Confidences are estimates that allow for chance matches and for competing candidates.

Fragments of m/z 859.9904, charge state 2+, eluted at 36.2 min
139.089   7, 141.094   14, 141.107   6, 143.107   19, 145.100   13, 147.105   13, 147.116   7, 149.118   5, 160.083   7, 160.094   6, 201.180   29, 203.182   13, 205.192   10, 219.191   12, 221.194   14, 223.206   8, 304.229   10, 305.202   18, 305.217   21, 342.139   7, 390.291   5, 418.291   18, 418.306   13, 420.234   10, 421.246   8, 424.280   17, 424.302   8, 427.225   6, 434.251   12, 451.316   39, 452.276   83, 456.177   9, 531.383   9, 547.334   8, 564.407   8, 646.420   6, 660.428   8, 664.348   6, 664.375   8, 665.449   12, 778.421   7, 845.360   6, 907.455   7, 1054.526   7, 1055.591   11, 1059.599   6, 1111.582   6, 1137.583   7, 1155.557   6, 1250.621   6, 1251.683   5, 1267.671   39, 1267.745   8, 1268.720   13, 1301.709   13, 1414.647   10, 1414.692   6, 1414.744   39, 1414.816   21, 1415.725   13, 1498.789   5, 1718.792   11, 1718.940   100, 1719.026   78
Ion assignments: 424.280 is a1 | 451.316 is y1 | 452.276 is b1 | 564.407 is y2 | 664.348 is b3 | 665.449 is y3 | 907.455 is b5 | 1054.526 is b6 | 1055.591 is y6 | 1155.557 is b7 | 1250.621 is b8-H2O | 1267.671 is y8 | 1718.940 is p
Call: [+304.2054]-FPDENFTLK[+304.2054]
Match confidence: 90%
Chemical formula: C66[13C]14H123N17[15N]2O22
Theoretical neutral mass: 1717.9500 Da
Mass error: +9.4 ppm
Matched intensity: 35%
Neutral mass: 1717.966 Da
Order taken from the database: P2-D3, E4-N5

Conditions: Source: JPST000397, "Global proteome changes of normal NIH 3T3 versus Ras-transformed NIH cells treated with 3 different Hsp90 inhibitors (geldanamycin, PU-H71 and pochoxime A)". Species: Mus musculus. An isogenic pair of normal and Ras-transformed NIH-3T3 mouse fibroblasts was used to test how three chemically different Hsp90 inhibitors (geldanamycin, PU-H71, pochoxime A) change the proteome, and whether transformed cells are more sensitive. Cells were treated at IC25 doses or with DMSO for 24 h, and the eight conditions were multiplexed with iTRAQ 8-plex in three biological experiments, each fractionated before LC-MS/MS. The sample: material: cultured fibroblast cells; time: 24 h treatment; medium: DMEM with 10% fetal bovine serum; mixed in run: normal NIH-3T3 and Ras-transformed NIH-3T3 cells treated with vehicle (DMSO), geldanamycin, PU-H71 or pochoxime A. The proteins underwent trypsin digestion. Instrument of acquisition: TripleTOF 5600.